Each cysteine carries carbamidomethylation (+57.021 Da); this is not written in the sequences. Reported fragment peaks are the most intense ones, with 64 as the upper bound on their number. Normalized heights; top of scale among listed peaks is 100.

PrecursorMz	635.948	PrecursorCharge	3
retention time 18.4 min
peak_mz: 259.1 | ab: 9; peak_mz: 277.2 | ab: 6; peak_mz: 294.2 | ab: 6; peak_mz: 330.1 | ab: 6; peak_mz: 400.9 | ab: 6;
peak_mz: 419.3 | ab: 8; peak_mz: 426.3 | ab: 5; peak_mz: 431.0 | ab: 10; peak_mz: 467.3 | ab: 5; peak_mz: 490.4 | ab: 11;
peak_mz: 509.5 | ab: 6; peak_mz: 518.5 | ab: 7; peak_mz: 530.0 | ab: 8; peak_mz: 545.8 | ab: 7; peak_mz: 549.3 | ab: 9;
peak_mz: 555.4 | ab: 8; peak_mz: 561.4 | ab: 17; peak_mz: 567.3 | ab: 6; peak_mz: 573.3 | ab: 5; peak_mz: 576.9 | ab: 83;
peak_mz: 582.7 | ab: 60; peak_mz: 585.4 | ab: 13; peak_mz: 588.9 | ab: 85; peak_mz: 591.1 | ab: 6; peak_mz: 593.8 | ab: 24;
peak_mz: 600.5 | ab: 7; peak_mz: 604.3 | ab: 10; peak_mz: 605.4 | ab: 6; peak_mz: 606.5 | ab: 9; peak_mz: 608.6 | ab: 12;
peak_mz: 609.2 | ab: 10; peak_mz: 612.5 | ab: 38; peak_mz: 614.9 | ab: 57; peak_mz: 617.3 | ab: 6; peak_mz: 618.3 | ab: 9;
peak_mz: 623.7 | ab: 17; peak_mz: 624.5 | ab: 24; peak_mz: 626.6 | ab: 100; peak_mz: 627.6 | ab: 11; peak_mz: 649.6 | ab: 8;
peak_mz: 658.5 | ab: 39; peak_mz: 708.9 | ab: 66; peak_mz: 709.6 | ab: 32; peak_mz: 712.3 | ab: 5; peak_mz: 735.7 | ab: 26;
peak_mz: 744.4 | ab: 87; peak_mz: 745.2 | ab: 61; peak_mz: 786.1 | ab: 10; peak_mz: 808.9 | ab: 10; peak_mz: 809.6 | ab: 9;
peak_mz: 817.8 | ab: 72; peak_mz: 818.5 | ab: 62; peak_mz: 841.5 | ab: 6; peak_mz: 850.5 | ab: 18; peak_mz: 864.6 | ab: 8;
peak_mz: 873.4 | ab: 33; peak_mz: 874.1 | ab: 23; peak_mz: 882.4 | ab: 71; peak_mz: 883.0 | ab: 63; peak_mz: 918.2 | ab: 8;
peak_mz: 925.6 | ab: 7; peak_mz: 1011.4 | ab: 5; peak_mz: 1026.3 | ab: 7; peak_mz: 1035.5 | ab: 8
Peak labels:
* 277.2 = y2-NH3
* 294.2 = y2
* 419.3 = b4
* 431.0 = y3
* 530.0 = y9^2+
* 588.9 = y15^3+
* 591.1 = b6
* 593.8 = y10^2+
* 612.5 = y16^3+
* 658.5 = y11^2+
* 708.9 = y12^2+
* 744.4 = y13^2+
* 808.9 = y14-H2O^2+
* 817.8 = y14^2+
* 882.4 = y15^2+
* 918.2 = y16^2+
Best match: AAEM[Oxidation]ATEQLEENAAHM[Oxidation]K
Assignment confidence: 99%
Calculated mass: 1904.8244 Da
Cleavages seen: 10 of 16
Species: Acetobacterium wieringae
Precursor neutral mass: 1904.822 Da
Order not shown by the fragments: L9-A14, M16-K17

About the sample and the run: Species in the dataset: Acetobacterium wieringae and Anaerotignum neopropionicum DSM 3847. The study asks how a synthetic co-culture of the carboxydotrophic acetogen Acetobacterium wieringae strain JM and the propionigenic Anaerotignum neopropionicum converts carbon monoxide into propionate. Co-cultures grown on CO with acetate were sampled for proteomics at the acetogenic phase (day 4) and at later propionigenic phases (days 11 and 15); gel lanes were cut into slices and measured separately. Conditions of this sample: strain: Acetobacterium wieringae strain JM + Anaerotignum neopropionicum DSM 3847; material: cell pellet; treatment: carbon monoxide with 20 mM acetate; medium: basal medium with 1 mM formate, 0.1 g/L yeast extract, 20 mM acetate, CO/N2/CO2 (50:30:20) headspace; time: day 15; extract: SDS lysate, in-gel trypsin digest; fraction: gel slice 2. Digestion protease: trypsin. Acquisition: CID on LTQ Orbitrap. MS2 resolution: low (0.5 m/z tolerance).